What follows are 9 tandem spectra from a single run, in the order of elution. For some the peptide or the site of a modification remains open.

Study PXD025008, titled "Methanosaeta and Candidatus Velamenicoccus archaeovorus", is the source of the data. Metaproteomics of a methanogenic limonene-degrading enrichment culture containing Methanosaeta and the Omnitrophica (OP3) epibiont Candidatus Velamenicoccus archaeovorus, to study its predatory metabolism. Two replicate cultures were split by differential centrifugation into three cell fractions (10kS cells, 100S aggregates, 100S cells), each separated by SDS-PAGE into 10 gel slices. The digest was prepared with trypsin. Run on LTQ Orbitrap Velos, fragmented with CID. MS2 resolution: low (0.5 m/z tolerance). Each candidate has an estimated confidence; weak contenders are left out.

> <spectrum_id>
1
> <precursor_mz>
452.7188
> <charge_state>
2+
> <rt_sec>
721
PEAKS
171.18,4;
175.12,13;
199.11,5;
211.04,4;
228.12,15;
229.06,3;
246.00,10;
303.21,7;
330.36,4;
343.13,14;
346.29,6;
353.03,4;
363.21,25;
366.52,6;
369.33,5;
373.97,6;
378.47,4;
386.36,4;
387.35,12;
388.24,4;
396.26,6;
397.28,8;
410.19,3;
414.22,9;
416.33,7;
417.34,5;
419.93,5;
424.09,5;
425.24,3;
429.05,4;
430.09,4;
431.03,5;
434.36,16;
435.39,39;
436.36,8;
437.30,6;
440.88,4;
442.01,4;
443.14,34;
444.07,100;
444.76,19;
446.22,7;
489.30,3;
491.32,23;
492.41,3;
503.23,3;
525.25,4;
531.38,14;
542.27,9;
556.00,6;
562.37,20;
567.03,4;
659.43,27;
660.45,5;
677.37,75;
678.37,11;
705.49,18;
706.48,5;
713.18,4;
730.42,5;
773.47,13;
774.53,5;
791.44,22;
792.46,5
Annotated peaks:
444.07  precursor-H2O++
659.43  y5
228.12  b2-H2O
531.38  y4
773.47  y6
175.12  y1
387.35  y6++
246.00  b2
303.21  y2
416.33  y3
346.29  a3
730.42  b6
774.53  y6 M+1
660.45  y5 M+1
489.30  b4
Leading candidate: MNQDIQR
Confidence: 0.85
Close rivals: n/a
Molecular formula: C35H61N13O13S | Share of listed intensity explained: 33% | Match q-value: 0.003 | Precursor neutral mass: 903.423 Da

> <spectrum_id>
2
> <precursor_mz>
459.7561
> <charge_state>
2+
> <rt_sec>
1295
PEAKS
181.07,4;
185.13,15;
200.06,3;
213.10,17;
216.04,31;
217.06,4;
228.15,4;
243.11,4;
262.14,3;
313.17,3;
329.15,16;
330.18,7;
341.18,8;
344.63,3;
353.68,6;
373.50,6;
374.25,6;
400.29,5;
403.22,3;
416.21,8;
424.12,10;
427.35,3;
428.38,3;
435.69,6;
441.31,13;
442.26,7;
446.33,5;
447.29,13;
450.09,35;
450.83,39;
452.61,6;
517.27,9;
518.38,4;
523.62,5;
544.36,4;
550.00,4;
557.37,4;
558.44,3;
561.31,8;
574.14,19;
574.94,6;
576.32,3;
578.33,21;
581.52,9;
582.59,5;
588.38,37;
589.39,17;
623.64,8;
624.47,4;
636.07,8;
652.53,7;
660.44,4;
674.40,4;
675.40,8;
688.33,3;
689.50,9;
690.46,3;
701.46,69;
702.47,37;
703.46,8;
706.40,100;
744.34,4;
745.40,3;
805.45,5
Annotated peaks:
706.40  y6
701.46  b6
450.83  precursor-H2O++
702.47  b6 M+1
578.33  y5
213.10  b2
185.13  a2
561.31  y5-NH3
341.18  b3
805.45  y7
688.33  y6-H2O
313.17  a3
Leading candidate: IVQSWSAK
Confidence: 0.70
Close rivals: n/a
Precursor neutral mass: 917.498 Da

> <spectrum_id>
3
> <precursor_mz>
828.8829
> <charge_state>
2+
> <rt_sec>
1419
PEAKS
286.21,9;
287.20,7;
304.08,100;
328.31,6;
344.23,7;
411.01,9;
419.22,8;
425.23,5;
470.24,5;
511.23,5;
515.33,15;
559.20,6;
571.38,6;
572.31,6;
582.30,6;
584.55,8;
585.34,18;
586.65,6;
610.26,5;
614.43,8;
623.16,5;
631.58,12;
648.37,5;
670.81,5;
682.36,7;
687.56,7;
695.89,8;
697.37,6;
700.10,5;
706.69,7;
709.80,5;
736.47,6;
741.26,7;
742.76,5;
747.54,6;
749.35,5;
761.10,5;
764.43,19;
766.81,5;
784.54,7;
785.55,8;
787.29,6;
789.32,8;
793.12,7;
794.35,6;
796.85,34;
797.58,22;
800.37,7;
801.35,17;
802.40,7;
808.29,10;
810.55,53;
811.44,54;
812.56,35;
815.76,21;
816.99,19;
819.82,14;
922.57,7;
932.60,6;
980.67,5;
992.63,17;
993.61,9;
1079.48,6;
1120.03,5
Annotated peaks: nothing assigned
Leading candidate: none found
Precursor neutral mass: 1655.751 Da

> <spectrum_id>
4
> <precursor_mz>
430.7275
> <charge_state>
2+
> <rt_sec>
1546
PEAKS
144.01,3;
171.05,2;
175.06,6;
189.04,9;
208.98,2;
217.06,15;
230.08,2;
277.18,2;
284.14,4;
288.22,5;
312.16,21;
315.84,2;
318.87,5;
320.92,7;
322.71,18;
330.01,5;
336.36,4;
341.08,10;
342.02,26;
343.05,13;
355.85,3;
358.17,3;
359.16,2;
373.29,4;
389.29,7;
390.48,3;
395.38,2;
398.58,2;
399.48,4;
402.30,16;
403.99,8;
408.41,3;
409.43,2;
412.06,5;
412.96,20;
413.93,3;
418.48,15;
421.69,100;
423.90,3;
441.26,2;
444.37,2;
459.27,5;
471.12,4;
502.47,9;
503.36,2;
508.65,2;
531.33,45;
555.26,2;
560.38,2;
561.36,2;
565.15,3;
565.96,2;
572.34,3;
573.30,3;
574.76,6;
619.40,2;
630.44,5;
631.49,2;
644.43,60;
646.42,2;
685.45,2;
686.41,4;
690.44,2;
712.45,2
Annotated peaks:
421.69  precursor-H2O++
644.43  y5
531.33  y4
312.16  b3-H2O
322.71  y5++
402.30  y3
217.06  b2
189.04  a2
175.06  y1
288.22  y2
459.27  b4
686.41  b6
573.30  b5
555.26  b5-H2O
441.26  b4-H2O
Leading candidate: DTLENIR
Confidence: 0.90
Close rivals: n/a
Molecular formula: C35H61N11O14 | Share of listed intensity explained: 57% | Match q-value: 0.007 | Precursor neutral mass: 859.440 Da

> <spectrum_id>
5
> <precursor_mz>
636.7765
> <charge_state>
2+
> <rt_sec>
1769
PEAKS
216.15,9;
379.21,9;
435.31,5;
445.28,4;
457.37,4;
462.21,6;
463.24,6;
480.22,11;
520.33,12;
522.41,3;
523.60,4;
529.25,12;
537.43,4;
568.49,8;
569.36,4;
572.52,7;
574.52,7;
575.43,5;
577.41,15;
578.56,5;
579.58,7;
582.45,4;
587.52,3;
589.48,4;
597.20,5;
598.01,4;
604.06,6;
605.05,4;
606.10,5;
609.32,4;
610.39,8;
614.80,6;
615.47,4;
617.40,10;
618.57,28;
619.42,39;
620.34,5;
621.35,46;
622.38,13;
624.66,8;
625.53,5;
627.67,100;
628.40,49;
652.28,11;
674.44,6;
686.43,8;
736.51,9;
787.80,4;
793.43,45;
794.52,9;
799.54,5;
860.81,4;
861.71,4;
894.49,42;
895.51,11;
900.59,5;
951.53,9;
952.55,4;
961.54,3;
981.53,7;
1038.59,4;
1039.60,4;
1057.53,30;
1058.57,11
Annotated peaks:
627.67  precursor-H2O++
621.35  y5
793.43  y7
894.49  y8
1057.53  y9
577.41  y10-H2O++
622.38  y5 M+1
520.33  b5-NH3 or y9-H2O++
529.25  y9++
895.51  y8 M+1
480.22  b4
652.28  b6
1058.57  y9 M+1
794.52  y7 M+1
736.51  y6
379.21  b3
216.15  b2
951.53  b9
463.24  b4-NH3
462.21  b4-H2O
1039.60  y9-H2O
952.55  b9 M+1
537.43  b5
Leading candidate: TNYTGDPDSFR
Confidence: 0.90
Close rivals: n/a
Molecular formula: C54H77N15O21 | Share of listed intensity explained: 58% | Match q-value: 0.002 | Precursor neutral mass: 1271.538 Da

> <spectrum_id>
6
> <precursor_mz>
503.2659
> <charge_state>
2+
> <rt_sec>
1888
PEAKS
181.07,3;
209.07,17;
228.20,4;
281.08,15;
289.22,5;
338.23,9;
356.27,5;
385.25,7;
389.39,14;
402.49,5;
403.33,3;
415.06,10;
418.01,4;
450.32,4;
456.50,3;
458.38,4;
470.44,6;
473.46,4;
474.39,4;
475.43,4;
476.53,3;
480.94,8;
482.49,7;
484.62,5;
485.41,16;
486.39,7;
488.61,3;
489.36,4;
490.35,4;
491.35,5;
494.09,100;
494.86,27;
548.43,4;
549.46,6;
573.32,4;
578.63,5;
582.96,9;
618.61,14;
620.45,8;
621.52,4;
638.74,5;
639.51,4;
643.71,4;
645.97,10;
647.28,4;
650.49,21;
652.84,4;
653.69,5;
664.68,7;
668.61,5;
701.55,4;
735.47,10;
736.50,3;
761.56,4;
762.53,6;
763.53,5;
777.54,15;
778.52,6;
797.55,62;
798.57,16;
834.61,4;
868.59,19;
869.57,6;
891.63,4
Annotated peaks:
494.09  precursor-H2O++
797.55  y6
650.49  y5
868.59  y7
209.07  b2
798.57  y6 M+1
338.23  b3-H2O
869.57  y7 M+1
549.46  y4
402.49  y3
356.27  b3
289.22  y2
Leading candidate: HAFTFINR
Confidence: 0.95
Close rivals: n/a
Molecular formula: C47H68N14O11 | Share of listed intensity explained: 45% | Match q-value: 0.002 | Precursor neutral mass: 1004.517 Da

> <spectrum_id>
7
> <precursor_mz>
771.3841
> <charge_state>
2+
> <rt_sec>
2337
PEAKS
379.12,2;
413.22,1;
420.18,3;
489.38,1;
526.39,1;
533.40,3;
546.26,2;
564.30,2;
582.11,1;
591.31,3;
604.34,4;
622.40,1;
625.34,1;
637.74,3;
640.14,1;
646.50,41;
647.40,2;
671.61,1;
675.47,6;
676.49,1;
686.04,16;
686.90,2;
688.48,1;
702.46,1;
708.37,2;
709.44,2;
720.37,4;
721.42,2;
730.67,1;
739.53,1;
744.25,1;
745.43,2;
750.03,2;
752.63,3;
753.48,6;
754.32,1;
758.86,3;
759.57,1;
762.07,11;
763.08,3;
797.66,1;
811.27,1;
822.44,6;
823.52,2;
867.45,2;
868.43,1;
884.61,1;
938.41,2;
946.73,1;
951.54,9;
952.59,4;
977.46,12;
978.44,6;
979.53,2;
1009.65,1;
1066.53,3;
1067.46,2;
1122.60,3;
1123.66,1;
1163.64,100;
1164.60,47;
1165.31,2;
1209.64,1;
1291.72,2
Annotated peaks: nothing assigned
Leading candidate: unassigned
Precursor neutral mass: 1540.754 Da

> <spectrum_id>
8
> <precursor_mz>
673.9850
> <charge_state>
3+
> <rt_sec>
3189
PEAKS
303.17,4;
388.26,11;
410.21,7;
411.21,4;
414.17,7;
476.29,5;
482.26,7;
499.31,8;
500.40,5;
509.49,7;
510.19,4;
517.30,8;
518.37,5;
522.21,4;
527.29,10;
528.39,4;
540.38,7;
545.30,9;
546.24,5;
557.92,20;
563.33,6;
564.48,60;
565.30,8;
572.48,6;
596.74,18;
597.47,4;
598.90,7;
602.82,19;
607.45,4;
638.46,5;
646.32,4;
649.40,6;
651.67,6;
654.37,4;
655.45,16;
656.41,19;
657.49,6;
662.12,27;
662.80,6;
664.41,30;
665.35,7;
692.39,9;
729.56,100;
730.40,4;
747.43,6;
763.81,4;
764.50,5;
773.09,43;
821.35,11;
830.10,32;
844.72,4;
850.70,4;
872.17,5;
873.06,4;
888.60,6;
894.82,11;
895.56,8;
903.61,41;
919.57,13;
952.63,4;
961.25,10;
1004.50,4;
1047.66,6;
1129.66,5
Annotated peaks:
729.56  y13++
773.09  y14++
903.61  y16++
830.10  y15++
557.92  y10++
602.82  y16+++
894.82  y16-H2O++ or y16-NH3++
821.35  y15-NH3++ or y15-H2O++
961.25  y17++
545.30  b5-H2O
563.33  b5
476.29  b4
646.32  y5
303.17  y2
Leading candidate: VDFNSPMDPSGNILDDKR
Confidence: 0.98
Close rivals: n/a
Molecular formula: C85H134N24O31S | Share of listed intensity explained: 42% | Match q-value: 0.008 | Precursor neutral mass: 2018.933 Da

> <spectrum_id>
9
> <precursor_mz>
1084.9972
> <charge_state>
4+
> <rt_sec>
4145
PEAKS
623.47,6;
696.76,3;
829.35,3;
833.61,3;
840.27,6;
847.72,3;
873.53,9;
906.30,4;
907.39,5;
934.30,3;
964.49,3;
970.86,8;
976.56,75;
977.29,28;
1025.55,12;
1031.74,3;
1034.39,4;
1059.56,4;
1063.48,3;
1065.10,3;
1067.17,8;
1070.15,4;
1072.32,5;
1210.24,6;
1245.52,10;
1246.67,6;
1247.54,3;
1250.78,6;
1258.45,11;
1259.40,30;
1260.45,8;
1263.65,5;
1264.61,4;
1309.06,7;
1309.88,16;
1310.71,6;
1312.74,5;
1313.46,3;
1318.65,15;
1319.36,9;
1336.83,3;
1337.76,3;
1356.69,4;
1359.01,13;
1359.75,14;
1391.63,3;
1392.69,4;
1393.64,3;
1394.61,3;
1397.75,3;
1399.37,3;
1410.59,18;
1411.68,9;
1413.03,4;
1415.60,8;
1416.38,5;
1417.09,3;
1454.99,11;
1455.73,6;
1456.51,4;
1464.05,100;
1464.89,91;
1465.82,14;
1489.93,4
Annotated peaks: nothing assigned
Leading candidate: none found
Precursor neutral mass: 4335.960 Da